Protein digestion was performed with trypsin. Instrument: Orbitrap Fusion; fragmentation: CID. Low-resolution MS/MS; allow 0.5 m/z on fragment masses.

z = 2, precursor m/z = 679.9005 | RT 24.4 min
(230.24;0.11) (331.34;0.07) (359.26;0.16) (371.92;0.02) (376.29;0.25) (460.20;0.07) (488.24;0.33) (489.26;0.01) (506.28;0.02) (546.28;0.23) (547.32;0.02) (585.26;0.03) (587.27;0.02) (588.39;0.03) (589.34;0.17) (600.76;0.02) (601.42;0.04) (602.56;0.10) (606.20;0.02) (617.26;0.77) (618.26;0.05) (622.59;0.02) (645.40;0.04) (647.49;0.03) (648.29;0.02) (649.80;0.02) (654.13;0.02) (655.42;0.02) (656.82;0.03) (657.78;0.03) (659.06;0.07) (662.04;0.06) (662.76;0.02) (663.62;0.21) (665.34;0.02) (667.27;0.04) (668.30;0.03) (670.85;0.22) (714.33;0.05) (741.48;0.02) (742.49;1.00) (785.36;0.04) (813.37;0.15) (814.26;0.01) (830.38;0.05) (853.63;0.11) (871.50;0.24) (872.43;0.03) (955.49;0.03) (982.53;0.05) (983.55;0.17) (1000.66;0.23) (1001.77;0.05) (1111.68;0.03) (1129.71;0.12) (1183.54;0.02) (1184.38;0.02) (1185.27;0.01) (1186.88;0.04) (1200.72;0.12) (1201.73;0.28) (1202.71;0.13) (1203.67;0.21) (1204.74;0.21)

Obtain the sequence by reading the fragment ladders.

The neutral mass calculated from the precursor m/z 679.9005 and charge 2+ is 1357.786 Da.

Take water plus a proton (19.018) as the start and read the y series from the C-terminus:
y1 376.29: +357.27 = K(+229.16)
y? 546.28: +169.99 = tentatively A + V, or G + L/I, order unknown
y? 645.40: +99.12 = V
y? 742.49: +97.09 = P
y? 871.50: +129.01 = E
y? 1000.66: +129.16 = E
End of the y ladder to MH+: 358.13 = E with the terminal +229.16

The b series goes from the N-terminus, and its starting value is a proton (1.007):
b2 488.24: +487.23 = possibly E + E, after taking off the terminal +229.16
b3 617.26: +129.02 = E
b4 714.33: +97.07 = P
b5 813.37: +99.04 = V
b? 983.55: +170.18 = tentatively A + V, or G + L/I, order unknown
Subtract the last b ion from the whole peptide (MH+, less water): 357.23 = K(+229.16)

Putting the steps together: [+229.1629]-EEEPV[gap 170.18]K[+229.1629]. This is not a full sequence.

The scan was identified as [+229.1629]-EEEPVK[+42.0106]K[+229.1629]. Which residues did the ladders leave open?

The gap of 170.18 is K[+42.0106], calculated 170.106.
Calculated mass 1357.786 Da; observed 1357.786 Da.

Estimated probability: 99%
What each peak is:
376.29  y1
546.28  y2
645.40  y3
742.49  y4
871.50  y5
1000.66  y6
488.24  b2
617.26  b3
714.33  b4
813.37  b5
983.55  b6
982.53  y6-H2O
331.34  a1
460.20  a2
589.34  a3
785.36  a5
955.49  a6
359.26  b1 or y1-NH3
670.85  precursor-H2O(2+)
489.26  b2 13C
547.32  y2 13C
618.26  b3 13C
814.26  b5 13C
872.43  y5 13C
1001.77  y6 13C